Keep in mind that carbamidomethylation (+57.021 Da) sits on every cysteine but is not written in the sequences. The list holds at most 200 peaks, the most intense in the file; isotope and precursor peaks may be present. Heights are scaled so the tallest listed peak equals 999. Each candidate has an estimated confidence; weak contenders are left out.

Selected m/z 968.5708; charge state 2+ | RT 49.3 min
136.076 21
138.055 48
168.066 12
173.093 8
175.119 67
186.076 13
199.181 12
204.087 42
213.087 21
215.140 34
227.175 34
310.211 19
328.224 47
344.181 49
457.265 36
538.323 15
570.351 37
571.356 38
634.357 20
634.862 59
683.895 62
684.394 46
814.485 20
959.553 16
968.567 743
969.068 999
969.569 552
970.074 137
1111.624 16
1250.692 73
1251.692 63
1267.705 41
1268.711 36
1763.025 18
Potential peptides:
* LLTLEVPGVAESRPSVLR (90%)
Modified residues: none | Calculated monoisotopic mass: 1935.1153 Da | Protein match: Putative helicase MOV-10 (Mov10, P23249) | Protein positions: 377-394 | Organism: Mus musculus | Observed mass: 1935.127 Da
Peak annotations: 175.119 -> y1 | 571.356 -> y5 | 814.485 -> y7 | 1267.705 -> y12 | 634.357 -> y12++ | 683.895 -> y13++ | 227.175 -> b2 | 328.224 -> b3 | 570.351 -> b5 | 1250.692 -> y12-NH3 | 310.211 -> b3-H2O | 199.181 -> a2 | 959.553 -> parent-H2O++ | 968.567 -> parent++ | 215.140 -> int. LT | 344.181 -> int. TLE | 457.265 -> int. LTLE | 684.394 -> y13++ isotope | 969.068 -> parent++ isotope | 969.569 -> parent++ 2nd isotope | 970.074 -> parent++ 3rd isotope | 1251.692 -> y12-NH3 isotope | 1268.711 -> y12 isotope

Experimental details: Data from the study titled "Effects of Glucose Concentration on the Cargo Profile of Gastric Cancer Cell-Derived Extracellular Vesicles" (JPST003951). Sample species: Mus musculus. The sample: strain: GAN-KP gastric cancer cells; material: extracellular vesicles from conditioned medium. Cleavage enzyme: trypsin. Spectrometer: Q Exactive.